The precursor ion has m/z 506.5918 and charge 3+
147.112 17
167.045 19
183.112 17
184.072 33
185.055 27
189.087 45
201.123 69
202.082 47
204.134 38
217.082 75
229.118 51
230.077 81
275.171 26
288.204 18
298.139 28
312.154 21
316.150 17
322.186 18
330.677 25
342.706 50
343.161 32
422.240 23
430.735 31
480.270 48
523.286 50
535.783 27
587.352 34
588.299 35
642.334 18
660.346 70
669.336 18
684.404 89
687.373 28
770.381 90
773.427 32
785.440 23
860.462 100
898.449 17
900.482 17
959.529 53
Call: NDLSEVSLHTFAGK
P(correct): 0.99
Formula: C66H104N18O23
Calculated monoisotopic mass: 1516.7522 Da
Precursor mass error: +0.9 ppm
Share of listed intensity explained: 66%
Bond coverage: 11 of 13
Source protein: Thiol peroxidase (tpx, Q6MQY7)
Measured neutral mass: 1516.754 Da
Order taken from the database: N1-D2, S4-E5
Annotated peaks:
147.112	y1
183.112	int. LS-H2O
189.087	int. SE-CO
201.123	int. LS
202.082	a2
204.134	y2
217.082	int. SE
229.118	int. DL
230.077	b2
275.171	y3
298.139	int. DLS-H2O
316.150	int. DLS
330.677	y6^2+
343.161	b3
422.240	y4
430.735	y8^2+
480.270	y9^2+
523.286	y5
535.783	y10-H2O^2+
642.334	y6-H2O
660.346	y6
773.427	y7
860.462	y8
959.529	y9

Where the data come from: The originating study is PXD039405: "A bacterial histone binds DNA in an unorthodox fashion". The proteins had been digested by trypsin. How were the ions fragmented? By HCD.